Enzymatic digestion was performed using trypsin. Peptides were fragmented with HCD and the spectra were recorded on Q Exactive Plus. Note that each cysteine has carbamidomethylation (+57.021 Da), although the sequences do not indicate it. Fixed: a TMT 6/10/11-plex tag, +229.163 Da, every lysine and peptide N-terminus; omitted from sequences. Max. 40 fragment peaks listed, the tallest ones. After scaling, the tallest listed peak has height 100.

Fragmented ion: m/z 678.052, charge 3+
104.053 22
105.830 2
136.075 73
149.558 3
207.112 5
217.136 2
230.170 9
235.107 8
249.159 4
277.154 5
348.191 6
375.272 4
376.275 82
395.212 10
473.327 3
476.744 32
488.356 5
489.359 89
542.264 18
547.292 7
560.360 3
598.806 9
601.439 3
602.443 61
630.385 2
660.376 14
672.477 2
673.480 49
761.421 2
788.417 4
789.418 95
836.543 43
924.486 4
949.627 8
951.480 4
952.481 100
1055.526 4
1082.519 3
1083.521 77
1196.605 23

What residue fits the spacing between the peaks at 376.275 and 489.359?
Subtraction gives 113.084, which matches the residue mass of leucine or isoleucine (L/I) (113.084).

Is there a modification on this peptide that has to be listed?
No, none to report.

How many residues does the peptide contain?
A total of 13 residues.

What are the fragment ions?
952.48 [b6+] | 789.42 [b5+] | 489.36 [y2+] | 376.28 [y1+] | 1083.52 [b7+] | 136.08 [imm Y] | 602.44 [y3+] | 673.48 [y4+] | 836.54 [y5+] | 1196.61 [b8+] | 104.05 [imm M] | 660.38 [b4+] | 230.17 [cleaved tag] | 949.63 [y6+] | 235.11 [int. YA] | 547.29 [b3+] | 348.19 [int. IYA] | 207.11 [int. YA-CO] | 277.15 [int. IY] | 1055.53 [a7+] | 924.49 [a6+] | 249.16 [int. IY-CO] | 761.42 [a5+]

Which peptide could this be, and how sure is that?
  DTTLEYMIYALLK [99%]

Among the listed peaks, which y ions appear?
y1, y2, y3, y4, y5 and y6.

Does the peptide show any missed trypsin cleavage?
There are none.